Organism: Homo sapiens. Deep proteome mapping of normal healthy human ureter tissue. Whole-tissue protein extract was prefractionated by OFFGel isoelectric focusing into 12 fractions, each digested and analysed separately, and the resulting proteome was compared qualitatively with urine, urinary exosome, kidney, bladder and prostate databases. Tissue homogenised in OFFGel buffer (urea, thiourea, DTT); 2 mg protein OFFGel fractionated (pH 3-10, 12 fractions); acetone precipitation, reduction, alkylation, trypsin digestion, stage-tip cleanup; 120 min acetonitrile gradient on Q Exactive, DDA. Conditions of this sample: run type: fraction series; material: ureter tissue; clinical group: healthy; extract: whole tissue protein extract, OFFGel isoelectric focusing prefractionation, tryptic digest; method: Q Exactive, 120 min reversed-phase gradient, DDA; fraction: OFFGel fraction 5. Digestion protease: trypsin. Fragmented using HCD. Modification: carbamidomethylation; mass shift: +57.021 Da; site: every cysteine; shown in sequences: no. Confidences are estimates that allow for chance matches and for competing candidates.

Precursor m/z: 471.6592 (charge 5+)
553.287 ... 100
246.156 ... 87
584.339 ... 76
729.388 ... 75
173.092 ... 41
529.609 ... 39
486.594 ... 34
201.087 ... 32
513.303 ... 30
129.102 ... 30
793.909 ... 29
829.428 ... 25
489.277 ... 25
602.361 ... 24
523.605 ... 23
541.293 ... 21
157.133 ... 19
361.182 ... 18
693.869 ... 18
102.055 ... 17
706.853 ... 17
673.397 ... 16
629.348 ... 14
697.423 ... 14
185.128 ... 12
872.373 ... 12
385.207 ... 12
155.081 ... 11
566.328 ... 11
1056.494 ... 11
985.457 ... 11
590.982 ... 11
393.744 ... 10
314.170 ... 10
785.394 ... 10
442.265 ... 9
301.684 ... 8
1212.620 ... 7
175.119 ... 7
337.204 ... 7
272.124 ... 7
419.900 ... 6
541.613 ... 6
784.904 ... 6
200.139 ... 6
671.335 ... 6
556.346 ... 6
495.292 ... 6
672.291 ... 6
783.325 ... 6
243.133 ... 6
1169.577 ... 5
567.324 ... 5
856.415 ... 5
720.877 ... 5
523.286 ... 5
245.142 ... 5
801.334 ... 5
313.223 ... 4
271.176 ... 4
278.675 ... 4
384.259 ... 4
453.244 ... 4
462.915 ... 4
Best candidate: AKLEAAIAEAEERGELALKDAR
Certainty: 0.99
PTMs: none
Calculated mass: 2353.2601 Da
Precursor mass error: -0.2 ppm
Share of listed intensity explained: 83%
Backbone bonds with an ion: 17 of 21
From protein: Keratin, type II cytoskeletal 7 (KRT7, P08729)
Organism: Homo sapiens
Residues whose order the peaks leave open: A1-K2, E12-E15
Peak assignments: y15+++ 553.29; y2 246.16; b6 584.34; y13++ 729.39; int. EA-CO 173.09; y14+++ 529.61; y13+++ 486.59; int. EA 201.09; b5 513.30; y14++ 793.91; y15++ 829.43; y4 489.28; y5 602.36; b15+++ 523.61; int. AI-CO 157.13; y3 361.18; y12++ 693.87; Imm-E 102.06; y6 673.40; y11++ 629.35; b7 697.42; int. AI 185.13; int. LEAA 385.21; b6-H2O 566.33; y16+++ 590.98; y7++ 393.74; int. LEA 314.17; y14-NH3++ 785.39; b4 442.27; y5++ 301.68; y1 175.12; y6++ 337.20; int. EAA 272.12; y11+++ 419.90; b15++ 784.90; b2 200.14; a6 556.35; b5-H2O 495.29; int. LE 243.13; y13-NH3++ 720.88; y4++ 245.14; b3 313.22; y12+++ 462.92